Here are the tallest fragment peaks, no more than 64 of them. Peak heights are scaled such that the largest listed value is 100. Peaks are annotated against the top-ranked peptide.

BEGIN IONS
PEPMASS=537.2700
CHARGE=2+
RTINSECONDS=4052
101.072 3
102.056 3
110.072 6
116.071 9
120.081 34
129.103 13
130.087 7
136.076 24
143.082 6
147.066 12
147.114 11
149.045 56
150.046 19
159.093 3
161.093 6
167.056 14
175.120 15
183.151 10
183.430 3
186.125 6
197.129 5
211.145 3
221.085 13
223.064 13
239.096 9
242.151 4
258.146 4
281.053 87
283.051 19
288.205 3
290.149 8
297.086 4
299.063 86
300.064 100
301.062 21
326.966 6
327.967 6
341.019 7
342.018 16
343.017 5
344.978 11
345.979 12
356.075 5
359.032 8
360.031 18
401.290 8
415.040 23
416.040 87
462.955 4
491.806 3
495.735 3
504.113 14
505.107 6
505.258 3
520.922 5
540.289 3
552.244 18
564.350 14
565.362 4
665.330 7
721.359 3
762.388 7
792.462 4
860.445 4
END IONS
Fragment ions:
y1: 175.120
y2: 290.149
y4: 552.244
y5: 665.330
y6: 762.388
a2: 197.129
imm. Q: 101.072
imm. F: 120.081
What it could be:
* [-17.0265]-QLSPIFDDR: 90%
Modifications: cyclisation to pyroglutamate on the N-terminus
Calculated monoisotopic mass: 1072.5189 Da
Mass error: +6.1 ppm
Share of listed intensity explained: 10%
Cleavages seen: 5 of 8
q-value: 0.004
From protein: DNA-directed RNA polymerase, mitochondrial (RPO41, P13433)
Protein's organism: Saccharomyces cerevisiae
Residues whose order the peaks leave open: Q1-S3, F6-D7

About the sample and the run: The sample was obtained from Saccharomyces cerevisiae. Sample details: material: mitochondria; genotype: fmp40 deletion; method: Orbitrap Exploris 480, DDA positive mode. The protein sample was treated with trypsin for digestion. The spectra were recorded with HCD fragmentation.